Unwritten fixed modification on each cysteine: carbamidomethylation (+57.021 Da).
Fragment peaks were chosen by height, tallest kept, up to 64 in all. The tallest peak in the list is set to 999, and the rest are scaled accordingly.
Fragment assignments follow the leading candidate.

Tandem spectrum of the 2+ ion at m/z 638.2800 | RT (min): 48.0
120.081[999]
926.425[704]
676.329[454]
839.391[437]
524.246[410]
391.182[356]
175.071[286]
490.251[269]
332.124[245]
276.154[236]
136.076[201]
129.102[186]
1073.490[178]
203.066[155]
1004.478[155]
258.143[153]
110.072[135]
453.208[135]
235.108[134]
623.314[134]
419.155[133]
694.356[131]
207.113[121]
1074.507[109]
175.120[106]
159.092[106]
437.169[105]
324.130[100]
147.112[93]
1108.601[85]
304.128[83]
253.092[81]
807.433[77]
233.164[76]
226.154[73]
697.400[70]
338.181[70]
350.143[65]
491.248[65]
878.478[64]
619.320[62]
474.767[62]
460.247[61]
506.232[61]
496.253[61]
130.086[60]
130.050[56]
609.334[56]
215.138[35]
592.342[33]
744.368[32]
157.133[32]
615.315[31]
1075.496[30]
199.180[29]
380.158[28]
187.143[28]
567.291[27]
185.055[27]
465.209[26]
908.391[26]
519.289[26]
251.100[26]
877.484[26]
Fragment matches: 147.112 (y_1); 276.154 (y_2); 391.182 (y_3); 490.251 (y_4); 676.329 (y_5); 839.391 (y_6); 926.425 (y_7); 1073.490 (y_8); 203.066 (b_2); 437.169 (b_4); 129.102 (y_1-H2O); 130.086 (y_1-NH3); 258.143 (y_2-H2O); 185.055 (b_2-H2O); 332.124 (b_3-H2O); 419.155 (b_4-H2O); 175.071 (a_2); 207.113 (internal-SF-CO); 235.108 (internal-SF); 251.100 (internal-SY); 120.081 (Imm-F); 136.076 (Imm-Y); 159.092 (Imm-W)
Candidates:
- DSFSYWVDEK (99%)
Formula: C59H78N12O20
Monoisotopic mass: 1274.5455 Da
Mass error: -0.1 ppm
Protein's organism: Homo sapiens
Precursor neutral mass: 1274.545 Da
Stretches of unproven order: D1-S2

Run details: Biological source: Homo sapiens. The spectra were recorded with HCD fragmentation.